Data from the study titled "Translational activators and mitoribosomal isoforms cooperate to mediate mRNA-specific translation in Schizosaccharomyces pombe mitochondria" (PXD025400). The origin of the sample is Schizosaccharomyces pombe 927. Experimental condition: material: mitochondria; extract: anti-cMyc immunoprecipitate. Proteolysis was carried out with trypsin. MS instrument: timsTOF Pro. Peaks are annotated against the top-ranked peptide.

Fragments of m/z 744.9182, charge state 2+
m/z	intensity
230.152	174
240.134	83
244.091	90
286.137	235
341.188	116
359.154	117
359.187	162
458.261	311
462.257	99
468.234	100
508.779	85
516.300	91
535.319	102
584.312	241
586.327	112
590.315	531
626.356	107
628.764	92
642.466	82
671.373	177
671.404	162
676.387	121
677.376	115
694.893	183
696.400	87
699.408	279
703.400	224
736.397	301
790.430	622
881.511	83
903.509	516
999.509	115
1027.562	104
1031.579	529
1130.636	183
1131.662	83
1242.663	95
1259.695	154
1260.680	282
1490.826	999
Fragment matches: 462.257 = y(4) | 590.315 = y(5) | 703.400 = y(6) | 790.430 = y(7) | 903.509 = y(8) | 1031.579 = y(9) | 516.300 = y(9)(2+) | 1130.636 = y(10) | 1259.695 = y(11) | 230.152 = b(2) | 359.187 = b(3) | 458.261 = b(4) | 586.327 = b(5) | 699.408 = b(6) | 1027.562 = b(9) | 1242.663 = y(11)-NH3 | 341.188 = b(3)-H2O | 881.511 = b(8)-H2O | 736.397 = p-NH3(2+)
Peptide: TKEVQLSLQDISK
Match probability: 0.99
Alternatives: n/a
Elemental formula: C64H113N17O23
Mass error: +1.6 ppm
Matched intensity: 56%
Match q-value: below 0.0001
Protein match: Nucleolar protein 56 (nop56, O94514)
Protein positions: 28-40
Order taken from the database: T1-K2, D10-K13